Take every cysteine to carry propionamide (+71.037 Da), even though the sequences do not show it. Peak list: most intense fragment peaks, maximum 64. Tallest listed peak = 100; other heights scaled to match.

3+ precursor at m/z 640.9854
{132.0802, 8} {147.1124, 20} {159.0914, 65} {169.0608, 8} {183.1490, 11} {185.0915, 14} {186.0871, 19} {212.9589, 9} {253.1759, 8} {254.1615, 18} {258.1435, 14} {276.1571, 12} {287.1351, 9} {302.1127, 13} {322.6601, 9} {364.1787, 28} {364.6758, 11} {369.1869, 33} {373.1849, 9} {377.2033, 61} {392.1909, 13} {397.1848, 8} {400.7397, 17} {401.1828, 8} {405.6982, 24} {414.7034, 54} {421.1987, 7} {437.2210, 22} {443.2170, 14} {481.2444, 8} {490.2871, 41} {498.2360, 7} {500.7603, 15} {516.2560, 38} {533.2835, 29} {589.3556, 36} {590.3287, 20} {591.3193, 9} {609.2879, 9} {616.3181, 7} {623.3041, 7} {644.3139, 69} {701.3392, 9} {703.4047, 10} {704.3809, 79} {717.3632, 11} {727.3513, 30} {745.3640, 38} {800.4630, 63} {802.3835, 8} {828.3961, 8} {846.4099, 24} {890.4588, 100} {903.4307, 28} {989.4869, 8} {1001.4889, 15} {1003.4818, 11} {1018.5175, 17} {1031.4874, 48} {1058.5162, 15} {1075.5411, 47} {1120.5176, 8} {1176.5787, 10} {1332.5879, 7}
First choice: RPDFQTTGQWDVITEK
Reliability: almost certain
Theoretical neutral mass: 1919.9377 Da
Precursor mass error: -1.8 ppm
Matched intensity: 77%
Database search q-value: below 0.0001
Protein match: Flavin-containing monooxygenase 3 (FMO3, Q8HYJ9)
Precursor neutral mass: 1919.934 Da
Order not shown by the fragments: R1-P2
Ions assigned: 147.1124 (y1); 159.0914 (imm. W); 186.0871 (int. GQ); 254.1615 (b2); 258.1435 (y2-18); 276.1571 (y2); 287.1351 (int. TGQ); 302.1127 (int. WD); 322.6601 (b5^2); 364.1787 (b6-18^2); 364.6758 (b6-17^2); 369.1869 (b3); 373.1849 (b6^2); 377.2033 (y3); 401.1828 (int. WDV); 414.7034 (b7-18^2); 437.2210 (y7-17^2); 443.2170 (b8-18^2); 490.2871 (y4); 500.7603 (y8-18^2); 516.2560 (b4); 589.3556 (y5); 609.2879 (b10^2); 616.3181 (a5); 644.3139 (b5); 704.3809 (y6); 717.3632 (a6); 727.3513 (b6-18); 745.3640 (b6); 828.3961 (b7-18); 846.4099 (b7); 890.4588 (y7); 903.4307 (b8); 1001.4889 (y8-17); 1018.5175 (y8); 1031.4874 (b9); 1058.5162 (y9-17); 1075.5411 (y9); 1176.5787 (y10); 1332.5879 (b11)

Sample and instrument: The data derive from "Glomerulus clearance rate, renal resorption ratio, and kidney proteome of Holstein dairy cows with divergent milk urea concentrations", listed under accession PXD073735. Species of origin: Bos taurus. Conditions of this sample: strain: German Holstein; material: kidney cortex and medulla; medium: total mixed ration, 15% crude protein. The enzyme used for digestion was trypsin. Analysis was carried out on Q Exactive HF.